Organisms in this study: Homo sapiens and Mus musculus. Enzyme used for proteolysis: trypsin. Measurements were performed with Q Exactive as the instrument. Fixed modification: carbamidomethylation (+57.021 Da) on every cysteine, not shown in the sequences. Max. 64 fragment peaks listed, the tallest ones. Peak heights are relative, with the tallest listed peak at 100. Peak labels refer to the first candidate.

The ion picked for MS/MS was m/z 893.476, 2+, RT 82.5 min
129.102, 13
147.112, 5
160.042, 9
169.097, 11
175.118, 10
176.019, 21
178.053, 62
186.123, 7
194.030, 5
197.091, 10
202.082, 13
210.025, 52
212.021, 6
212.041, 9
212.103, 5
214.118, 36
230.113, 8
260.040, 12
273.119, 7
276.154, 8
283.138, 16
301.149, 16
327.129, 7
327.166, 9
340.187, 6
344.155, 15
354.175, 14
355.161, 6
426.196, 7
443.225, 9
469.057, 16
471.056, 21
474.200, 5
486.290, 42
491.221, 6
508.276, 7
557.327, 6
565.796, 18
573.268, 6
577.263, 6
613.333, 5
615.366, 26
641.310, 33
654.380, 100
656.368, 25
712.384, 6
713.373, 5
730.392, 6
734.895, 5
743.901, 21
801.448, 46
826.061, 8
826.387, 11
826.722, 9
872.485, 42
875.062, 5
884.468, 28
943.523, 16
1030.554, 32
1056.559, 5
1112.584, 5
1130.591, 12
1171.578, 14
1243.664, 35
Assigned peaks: 175.118 y1 | 565.796 y10++ | 615.366 y5 | 656.368 b6 | 713.373 b7 | 730.392 y6 | 734.895 y13-H2O++ | 743.901 y13++ | 884.468 p-H2O++ | 1056.559 b10 | 1112.584 y10-H2O | 1130.591 y10 | 1171.578 b11
Peptide call: ALDKLDGTEIN[+0.9840]GRNIR
Estimated probability: 70%
Measured neutral mass: 1784.937 Da